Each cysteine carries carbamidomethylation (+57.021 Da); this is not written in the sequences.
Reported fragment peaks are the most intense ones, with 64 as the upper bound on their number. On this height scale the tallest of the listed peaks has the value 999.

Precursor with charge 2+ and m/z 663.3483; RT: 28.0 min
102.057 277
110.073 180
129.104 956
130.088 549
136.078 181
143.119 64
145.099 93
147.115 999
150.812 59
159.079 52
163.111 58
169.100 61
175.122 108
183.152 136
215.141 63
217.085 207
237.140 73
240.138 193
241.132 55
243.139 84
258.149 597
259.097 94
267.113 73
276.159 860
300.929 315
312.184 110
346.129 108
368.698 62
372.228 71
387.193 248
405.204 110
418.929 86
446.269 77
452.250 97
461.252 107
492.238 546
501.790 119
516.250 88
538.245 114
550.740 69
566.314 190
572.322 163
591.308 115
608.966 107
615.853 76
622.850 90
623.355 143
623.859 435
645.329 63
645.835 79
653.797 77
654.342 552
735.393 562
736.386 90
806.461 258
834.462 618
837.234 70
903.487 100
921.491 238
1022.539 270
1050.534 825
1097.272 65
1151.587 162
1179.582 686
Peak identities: 147.115 y(1), 276.159 y(2), 405.204 y(3), 492.238 y(4), 591.308 y(5), 572.322 b(6), 735.393 b(7), 834.462 b(8), 921.491 b(9), 461.252 b(9) 2+, 1050.534 b(10), 1179.582 b(11), 129.104 y(1)-H2O, 130.088 y(1)-NH3, 258.149 y(2)-H2O, 387.193 y(3)-H2O, 903.487 b(9)-H2O, 452.250 b(9)-H2O 2+, 806.461 a(8), 1022.539 a(10), 1151.587 a(11), 654.342 precursor-H2O 2+, 159.079 internal-GT, 217.085 internal-SE, 259.097 internal-EE, 346.129 internal-SEE, 102.057 imm(E), 136.078 imm(Y)
Candidates:
1. RIGSGTYVSEEK (0.99)
PTMs: none; Molecular formula: C56H92N16O21; Monoisotopic mass: 1324.6623 Da; Precursor mass error: +14.9 ppm; Matched intensity: 73%; Cleavages seen: 6 of 11; Protein match: GntR family transcriptional regulator (BTBSAS_10168, A0A1D2KX73); Protein's organism: Brochothrix thermosphacta; Precursor neutral mass: 1324.682 Da

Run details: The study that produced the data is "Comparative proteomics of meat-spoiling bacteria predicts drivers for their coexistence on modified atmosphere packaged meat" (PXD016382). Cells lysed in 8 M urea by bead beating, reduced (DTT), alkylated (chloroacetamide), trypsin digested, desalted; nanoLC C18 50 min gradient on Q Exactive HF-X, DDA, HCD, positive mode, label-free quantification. Sample details: material: bacterial cells; medium: meat simulation medium; time: exponential growth phase. Digestion was done with trypsin. MS/MS on Q Exactive HF-X, fragmentation by HCD.